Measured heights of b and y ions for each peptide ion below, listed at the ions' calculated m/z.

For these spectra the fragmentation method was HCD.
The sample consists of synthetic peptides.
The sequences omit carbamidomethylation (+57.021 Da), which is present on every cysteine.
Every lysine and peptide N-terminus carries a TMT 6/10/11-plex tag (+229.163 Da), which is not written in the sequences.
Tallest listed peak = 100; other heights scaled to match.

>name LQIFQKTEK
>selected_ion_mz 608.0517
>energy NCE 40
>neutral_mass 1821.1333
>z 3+
#mz	abundance	annotation
343.254	72.0	b1
376.276	51.0	y1
471.313	100.0	b2
482.316	9.0	y4^2+
505.318	24.0	y2
546.345	14.0	y5^2+
584.397	42.0	b3
606.366	52.0	y3
608.895	13.0	b6^2+
619.879	38.0	y6^2+
659.418	7.0	b7^2+
676.421	22.0	y7^2+
723.940	13.0	b8^2+
731.465	32.0	b4
740.450	39.0	y8^2+
859.524	23.0	b5
963.624	14.0	y4
1091.682	10.0	y5
1238.751	18.0	y6
1351.835	6.0	y7
1479.894	2.0	y8
END

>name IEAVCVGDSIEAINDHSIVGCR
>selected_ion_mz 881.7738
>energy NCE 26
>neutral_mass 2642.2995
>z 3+
#mz	abundance	annotation
175.119	11.0	y1
343.254	13.0	b1
392.171	44.0	y3
414.711	13.0	y7^2+
491.239	19.0	y4
529.246	16.0	y9^2+
585.788	19.0	y10^2+
621.306	58.0	y11^2+
642.402	18.0	b4
685.828	53.0	y12^2+
691.356	16.0	y6
785.886	80.0	y14^2+
802.433	23.0	b5
828.414	18.0	y7
901.501	43.0	b6
976.983	53.0	b16^2+
1057.484	100.0	y9
1073.550	23.0	b8
1077.041	44.0	b18^2+
1126.575	85.0	b19^2+
1160.582	17.0	b9
1170.568	50.0	y10
1241.606	22.0	y11
1370.648	48.0	y12
END

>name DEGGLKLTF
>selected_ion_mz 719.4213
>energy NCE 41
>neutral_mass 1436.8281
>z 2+
#mz	abundance	annotation
166.086	5.0	y1
345.197	100.0	b1
474.240	39.0	b2
529.816	53.0	b6^2+
531.261	19.0	b3
586.358	16.0	b7^2+
588.283	60.0	b4
636.882	8.0	b8^2+
701.367	57.0	b5
737.476	22.0	y4
850.560	5.0	y5
907.581	5.0	y6
964.603	14.0	y7
1093.646	12.0	y8
END

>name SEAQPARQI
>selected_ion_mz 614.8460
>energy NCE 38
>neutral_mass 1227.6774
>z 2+
#mz	abundance	annotation
132.102	1.0	y1
260.160	5.0	y2
317.202	15.0	b1
416.262	5.0	y3
446.245	30.0	b2
485.269	56.0	b7^2+
487.299	1.0	y4
517.282	27.0	b3
549.299	15.0	b8^2+
584.352	26.0	y5
645.341	100.0	b4
712.410	5.0	y6
742.393	3.0	b5
783.447	22.0	y7
813.430	15.0	b6
912.490	9.0	y8
END

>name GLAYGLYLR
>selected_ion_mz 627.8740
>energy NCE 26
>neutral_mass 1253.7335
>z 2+
#mz	abundance	annotation
175.119	100.0	y1
287.192	18.0	b1
288.203	8.0	y2
400.276	27.0	b2
451.266	9.0	y3
471.313	28.0	b3
621.372	19.0	y5
634.376	16.0	b4
691.398	26.0	b5
784.435	17.0	y6
804.482	76.0	b6
855.472	37.0	y7
967.545	89.0	b7
968.556	48.0	y8
1080.629	79.0	b8
END

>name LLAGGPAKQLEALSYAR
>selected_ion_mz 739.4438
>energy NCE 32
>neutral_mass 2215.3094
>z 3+
#mz	abundance	annotation
175.119	44.0	y1
246.156	4.0	y2
343.254	59.0	b1
409.219	4.0	y3
456.338	38.0	b2
496.251	9.0	y4
527.375	26.0	b3
583.887	37.0	b8^2+
584.397	25.0	b4
609.336	6.0	y5
641.418	16.0	b5
647.916	38.0	b9^2+
680.373	30.0	y6
704.458	24.0	b10^2+
768.979	54.0	b11^2+
788.456	19.0	y12^2+
804.498	41.0	b12^2+
816.967	21.0	y13^2+
845.478	52.0	y14^2+
861.040	28.0	b13^2+
880.996	69.0	y15^2+
904.556	27.0	b14^2+
922.499	17.0	y8
937.539	100.0	y16^2+
986.088	8.0	b15^2+
1021.606	35.0	b16^2+
1050.558	14.0	y9
END

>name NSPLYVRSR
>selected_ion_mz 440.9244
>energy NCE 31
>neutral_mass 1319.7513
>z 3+
#mz	abundance	annotation
175.119	27.0	y1
209.630	1.0	y3^2+
259.164	6.0	y4^2+
262.151	12.0	y2
340.696	7.0	y5^2+
344.213	8.0	b1
397.238	1.0	y6^2+
418.252	5.0	y3
431.245	100.0	b2
445.764	16.0	y7^2+
489.280	15.0	y8^2+
517.320	9.0	y4
528.298	4.0	b3
530.311	11.0	b7^2+
573.827	15.0	b8^2+
641.382	53.0	b4
680.384	12.0	y5
793.468	2.0	y6
804.445	12.0	b5
890.521	3.0	y7
903.514	1.0	b6
977.553	1.0	y8
END

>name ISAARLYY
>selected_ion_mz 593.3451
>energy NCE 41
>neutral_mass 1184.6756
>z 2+
#mz	abundance	annotation
182.081	18.2	y1
343.254	38.2	b1
345.145	18.2	y2
364.734	67.3	b5^2+
421.276	7.3	b6^2+
430.286	70.9	b2
501.323	100.0	b3
502.808	9.1	b7^2+
572.361	63.6	b4
614.330	7.3	y4
685.367	7.3	y5
756.404	12.7	y6
843.436	58.2	y7
END

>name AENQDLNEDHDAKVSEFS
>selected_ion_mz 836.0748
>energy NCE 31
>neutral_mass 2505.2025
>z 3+
#mz	abundance	annotation
253.118	8.0	y2
301.207	9.3	b1
430.250	16.0	b2
544.293	8.0	b3
568.261	2.7	y5
624.825	48.0	y9^2+
672.351	9.3	b4
682.338	21.3	y10^2+
698.321	29.3	b10^2+
746.859	13.3	y11^2+
755.834	74.6	b11^2+
787.378	100.0	b5
791.353	22.7	b12^2+
860.423	40.0	y13^2+
900.462	30.7	b6
917.936	2.7	y14^2+
925.519	21.3	y6
969.982	8.0	b13^2+
996.556	50.7	y7
1014.505	18.7	b7
1019.516	4.0	b14^2+
1038.987	4.0	y16^2+
1063.032	2.7	b15^2+
1103.509	4.0	y17^2+
1111.583	54.6	y8
1127.553	6.7	b16^2+
1143.548	29.3	b8
1248.642	18.7	y9
1258.575	65.3	b9
1363.669	12.0	y10
1492.712	5.3	y11
1606.755	2.7	y12
END

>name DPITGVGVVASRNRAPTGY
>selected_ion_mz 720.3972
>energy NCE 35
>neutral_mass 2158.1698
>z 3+
#mz	abundance	annotation
182.081	9.0	y1
239.103	8.0	y2
340.150	3.0	y3
345.197	100.0	b1
437.203	13.0	y4
442.250	6.0	b2
467.746	1.0	y8^2+
508.240	4.0	y5
511.262	2.0	y9^2+
546.781	2.0	y10^2+
555.334	10.0	b3
596.315	1.0	y11^2+
645.849	1.0	y12^2+
656.382	6.0	b4
664.341	2.0	y6
674.360	3.0	y13^2+
691.404	4.0	b12^2+
713.403	22.0	b5
723.894	1.0	y14^2+
748.425	2.0	b13^2+
752.405	3.0	y15^2+
778.384	4.0	y7
802.929	6.0	y16^2+
812.472	5.0	b6
826.476	13.0	b14^2+
859.471	2.0	y17^2+
869.493	19.0	b7
907.997	64.0	y18^2+
968.561	6.0	b8
END

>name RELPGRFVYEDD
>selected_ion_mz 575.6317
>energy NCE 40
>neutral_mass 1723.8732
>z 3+
#mz	abundance	annotation
134.045	100.0	y1
193.639	21.7	b1^2+
249.072	50.7	y2
258.161	49.3	b2^2+
314.703	14.5	b3^2+
469.790	31.9	b6^2+
543.325	42.0	b7^2+
592.859	46.4	b8^2+
738.912	33.3	b10^2+
796.425	15.9	b11^2+
1097.490	18.8	y9
END

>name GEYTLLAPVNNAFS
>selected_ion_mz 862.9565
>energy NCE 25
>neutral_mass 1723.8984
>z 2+
#mz	abundance	annotation
253.118	5.0	y2
552.241	4.0	y5
680.345	4.0	b4
748.362	40.0	y7
793.429	15.0	b5
819.400	15.0	y8
906.513	43.0	b6
977.551	100.0	b7
1173.672	9.0	b9
1287.715	3.0	b10
END

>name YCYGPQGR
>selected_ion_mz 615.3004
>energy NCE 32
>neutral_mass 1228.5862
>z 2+
#mz	abundance	annotation
175.119	35.0	y1
232.140	9.0	y2
393.234	34.0	b1
457.252	12.0	y4
514.273	23.0	y5
553.264	34.0	b2
677.337	20.0	y6
716.328	39.0	b3
773.349	100.0	b4
837.367	53.0	y7
998.460	37.0	b6
1055.482	27.0	b7
END

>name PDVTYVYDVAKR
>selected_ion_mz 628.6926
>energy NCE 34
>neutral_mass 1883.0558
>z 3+
#mz	abundance	annotation
175.119	21.4	y1
351.745	100.0	y4^2+
409.258	3.6	y5^2+
442.250	25.0	b2
541.318	7.1	b3
642.366	14.3	b4
672.380	7.1	y9^2+
702.482	7.1	y4
721.914	21.4	y10^2+
779.427	3.6	y11^2+
805.429	17.9	b5
855.479	10.7	b11^2+
904.498	7.1	b6
980.573	3.6	y6
1079.641	3.6	y7
1182.588	14.3	b8
END